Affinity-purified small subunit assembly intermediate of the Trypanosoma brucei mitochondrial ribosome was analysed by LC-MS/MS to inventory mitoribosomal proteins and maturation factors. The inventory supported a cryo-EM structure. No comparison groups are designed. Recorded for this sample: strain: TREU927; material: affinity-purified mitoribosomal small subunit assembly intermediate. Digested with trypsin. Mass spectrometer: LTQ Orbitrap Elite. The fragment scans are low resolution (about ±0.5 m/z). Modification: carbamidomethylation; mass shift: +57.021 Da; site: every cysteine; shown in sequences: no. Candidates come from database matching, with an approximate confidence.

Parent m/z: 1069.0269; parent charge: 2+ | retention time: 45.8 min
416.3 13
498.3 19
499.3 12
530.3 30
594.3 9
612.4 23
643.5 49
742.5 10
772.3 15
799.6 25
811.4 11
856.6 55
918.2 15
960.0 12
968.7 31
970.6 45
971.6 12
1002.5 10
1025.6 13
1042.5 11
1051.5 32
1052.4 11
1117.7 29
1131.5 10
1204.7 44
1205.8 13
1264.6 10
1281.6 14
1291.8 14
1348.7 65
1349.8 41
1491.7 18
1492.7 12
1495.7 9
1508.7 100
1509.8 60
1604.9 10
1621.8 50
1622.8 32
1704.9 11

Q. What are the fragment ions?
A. {"416.3": "y4", "530.3": "y5", "643.5": "y6", "742.5": "y7", "799.6": "y8", "856.6": "y9", "970.6": "y10", "1117.7": "y11", "1204.7": "y12", "1291.8": "y13", "1348.7": "y14", "1508.7": "y15", "1621.8": "y16", "811.4": "y16(2+)", "918.2": "y19(2+)", "968.7": "y20(2+)", "1025.6": "y21(2+)", "1281.6": "b13", "1491.7": "y15-17", "1604.9": "y16-17", "498.3": "b6-18", "612.4": "b7-17", "772.3": "b8-17", "1002.5": "b11-18", "1264.6": "b13-17", "1704.9": "b18-17", "971.6": "y10 13C", "1205.8": "y12 13C", "1349.8": "y14 13C", "1492.7": "y15-17 13C", "1509.8": "y15 13C", "1622.8": "y16 13C"}

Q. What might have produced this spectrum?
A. SNTGGVICGSSFNGGVLNVAAR
How sure: 99%

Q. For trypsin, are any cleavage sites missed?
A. No site was missed.

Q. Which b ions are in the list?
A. b13.

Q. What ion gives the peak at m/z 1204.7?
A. At m/z 1204.7 the ion is y12, which denotes the last 12 residues (SFNGGVLNVAAR), charge 1+.